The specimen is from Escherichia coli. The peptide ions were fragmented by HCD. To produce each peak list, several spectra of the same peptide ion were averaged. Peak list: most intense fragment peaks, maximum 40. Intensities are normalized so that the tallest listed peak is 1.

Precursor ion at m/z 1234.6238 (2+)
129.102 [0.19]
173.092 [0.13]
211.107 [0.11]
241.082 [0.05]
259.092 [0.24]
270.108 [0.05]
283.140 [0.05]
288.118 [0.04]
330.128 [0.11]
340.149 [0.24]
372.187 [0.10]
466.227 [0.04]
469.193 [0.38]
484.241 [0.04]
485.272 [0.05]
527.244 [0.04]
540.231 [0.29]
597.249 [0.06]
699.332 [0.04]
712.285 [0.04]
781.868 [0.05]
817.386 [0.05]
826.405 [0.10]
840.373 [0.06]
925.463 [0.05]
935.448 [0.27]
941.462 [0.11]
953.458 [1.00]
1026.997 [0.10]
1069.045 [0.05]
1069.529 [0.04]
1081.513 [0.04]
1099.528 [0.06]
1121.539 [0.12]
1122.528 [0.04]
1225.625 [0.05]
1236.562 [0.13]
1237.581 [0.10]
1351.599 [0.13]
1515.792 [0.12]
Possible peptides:
1. Q[-17.0265]VEEAGDKLPADDKTAIESALTAL, 0.99
PTMs: cyclisation to pyroglutamate on Q1
Chemical formula: C106H174N26O41
Monoisotopic mass: 2467.2330 Da
Intensity explained: 83%
From protein: Chaperone protein DnaK (dnaK, P0A6Y8)
Taxon: Escherichia coli
Order not shown by the fragments: Q1-V2, P10-A11, K14-A16, I17-L24
Matched peaks: b_9 953.458 | b_4 469.193 | b_5 540.231 | b_9-H2O 935.448 | int EE 259.092 | b_3 340.149 | b_13 1351.599 | int TA 173.092 | b_12 1236.562 | b_11 1121.539 | y_15 1515.792 | b_2 211.107 | int EEA 330.128 | b_12 M+1 1237.581 | int AGDK 372.187 | b_16^2+ 826.405 | b_8 840.373 | b_6 597.249 | a_9 925.463 | p-H2O^2+ 1225.625 | b_15-H2O^2+ 781.868 | b_16-H2O^2+ 817.386 | int EE-H2O 241.082 | int ESA-H2O 270.108 | b_7 712.285 | b_11 M+1 1122.528 | int PADDK 527.244 | int ESA 288.118